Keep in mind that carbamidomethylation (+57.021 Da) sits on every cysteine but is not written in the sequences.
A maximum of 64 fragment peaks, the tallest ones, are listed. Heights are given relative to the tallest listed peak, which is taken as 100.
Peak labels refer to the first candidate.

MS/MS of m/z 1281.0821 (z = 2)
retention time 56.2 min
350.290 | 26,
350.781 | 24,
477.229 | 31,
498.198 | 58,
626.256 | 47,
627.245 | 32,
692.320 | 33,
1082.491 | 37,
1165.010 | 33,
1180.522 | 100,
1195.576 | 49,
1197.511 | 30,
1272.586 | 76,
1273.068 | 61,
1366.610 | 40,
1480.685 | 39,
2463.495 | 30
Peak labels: {"y4": 477.229, "y6 +SQ": 692.320, "y11": 1366.610, "b5": 498.198, "b6 +Q": 626.256, "b10": 1082.491, "b11 +L": 1195.576, "precursor-NH3++": 1272.586}
Suggested sequence: SDSAHQIDEVLHFNEFSQNESK (fairly confident, 90%)
Modified residues: none; Chemical formula: C109H161N31O41; Mass error: +1.2 ppm; Share of listed intensity explained: 50%; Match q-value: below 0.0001; From protein: Serpin B12 (SERPINB12, Q96P63); Protein positions: 48-69; Organism: Homo sapiens; Order taken from the database: S1-H5, I7-V10, H12-F16, S17-Q18, N19-K22

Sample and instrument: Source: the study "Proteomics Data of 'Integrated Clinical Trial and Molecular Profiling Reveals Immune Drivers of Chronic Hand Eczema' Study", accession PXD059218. Sample from Homo sapiens. Digestion of the proteins employed trypsin. Instrument: Orbitrap Exploris 480, HCD.